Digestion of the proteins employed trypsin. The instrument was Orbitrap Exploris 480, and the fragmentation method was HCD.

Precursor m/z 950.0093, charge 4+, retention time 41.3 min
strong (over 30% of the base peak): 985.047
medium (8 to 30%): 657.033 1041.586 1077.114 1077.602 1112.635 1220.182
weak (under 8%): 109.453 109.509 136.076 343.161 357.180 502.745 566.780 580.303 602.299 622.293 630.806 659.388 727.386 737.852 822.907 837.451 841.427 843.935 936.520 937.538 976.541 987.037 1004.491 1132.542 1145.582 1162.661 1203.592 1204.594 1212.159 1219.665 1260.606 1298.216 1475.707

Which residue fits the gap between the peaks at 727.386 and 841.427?
gap=114.041; residue=asparagine (N); residue mass=114.043

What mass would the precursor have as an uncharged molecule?
3796.008 Da, obtained as 4 × (m/z − 1.00728).

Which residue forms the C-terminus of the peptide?
R = arginine.

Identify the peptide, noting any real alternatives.
* TIHDLFNYQAGVDVAAIPPLLQFKLEEDNIKER	99%

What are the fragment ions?
985.047 -> y16^2+, 1112.635 -> y19^2+, 1077.114 -> y18^2+, 657.033 -> y16^3+, 1041.586 -> y17^2+, 136.076 -> imm Y, 1132.542 -> b9, 737.852 -> b13^2+, 343.161 -> internal-DNI, 841.427 -> b7, 976.541 -> y16-NH3^2+, 1004.491 -> b8, 630.806 -> b11^2+, 1219.665 -> y21^2+, 1260.606 -> b11, 1145.582 -> y9, 357.180 -> internal-DVAA, 566.780 -> b9^2+, 602.299 -> b10^2+, 727.386 -> b6, 936.520 -> y15^2+, 822.907 -> b15^2+, 659.388 -> y5, 1204.594 -> b10 isotope, 1203.592 -> b10, 622.293 -> b11-NH3^2+, 502.745 -> b8^2+, 580.303 -> b5

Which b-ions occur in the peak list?
b5, b6, b7, b8, b9, b10, b11, b13 and b15.

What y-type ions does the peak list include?
y5, y9, y15, y16, y17, y18, y19 and y21.

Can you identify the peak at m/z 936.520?
Assignment for m/z 936.520: y15^2+, i.e. the last 15 residues (PLLQFKLEEDNIKER), charge 2+.